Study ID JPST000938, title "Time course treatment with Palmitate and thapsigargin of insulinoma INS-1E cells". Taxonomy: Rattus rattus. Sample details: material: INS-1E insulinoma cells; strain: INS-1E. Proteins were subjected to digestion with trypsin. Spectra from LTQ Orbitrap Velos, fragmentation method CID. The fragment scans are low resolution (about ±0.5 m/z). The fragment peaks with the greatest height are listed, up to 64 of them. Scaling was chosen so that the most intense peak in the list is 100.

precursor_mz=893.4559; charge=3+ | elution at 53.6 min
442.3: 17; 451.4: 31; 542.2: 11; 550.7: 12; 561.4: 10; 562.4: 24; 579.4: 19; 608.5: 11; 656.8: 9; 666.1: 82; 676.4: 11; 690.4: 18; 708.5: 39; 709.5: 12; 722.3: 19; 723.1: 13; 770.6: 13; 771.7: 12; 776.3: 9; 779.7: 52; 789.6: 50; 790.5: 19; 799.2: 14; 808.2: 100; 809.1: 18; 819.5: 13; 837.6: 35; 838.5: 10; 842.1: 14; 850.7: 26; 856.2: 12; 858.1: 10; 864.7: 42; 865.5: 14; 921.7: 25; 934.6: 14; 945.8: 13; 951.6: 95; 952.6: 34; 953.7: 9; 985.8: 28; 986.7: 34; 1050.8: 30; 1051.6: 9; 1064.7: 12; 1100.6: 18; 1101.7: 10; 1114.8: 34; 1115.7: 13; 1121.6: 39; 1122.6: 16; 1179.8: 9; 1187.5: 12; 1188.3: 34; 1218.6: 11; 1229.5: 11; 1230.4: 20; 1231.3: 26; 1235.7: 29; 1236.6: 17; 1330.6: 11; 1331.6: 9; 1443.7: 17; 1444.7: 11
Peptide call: (itraq8)-HSM(ox)LPVDDDINGLNEEQK(itraq8)
Probability correct: 0.80
Lower-ranked matches: (itraq8)-H(ox)SMLPVDDDINGLNEEQK(itraq8) [0.15]
Too few site-determining ions to place the modification firmly.
Neutral mass: 2677.346 Da
Explained peaks for the leading candidate:
442.3: b1
451.4: y1
561.4: y7++ or y2-H2O
579.4: y2
608.5: b8++
666.1: b9++
676.4: b3
708.5: y3
709.5: y3 M+1
722.3: b10++
770.6: b11-H2O++
779.7: b11++
789.6: b4
790.5: b4 M+1
808.2: b12++
819.5: y4-H2O
837.6: y4
838.5: y4 M+1
864.7: b13++
921.7: b14++
945.8: y14++
951.6: y5
952.6: y5 M+1
1050.8: b16++
1064.7: y6
1100.6: b7
1101.7: b7 M+1
1114.8: b17++
1121.6: y7
1122.6: y7 M+1
1235.7: y8
1236.6: y8 M+1
1330.6: b9
1331.6: b9 M+1
1443.7: b10
1444.7: b10 M+1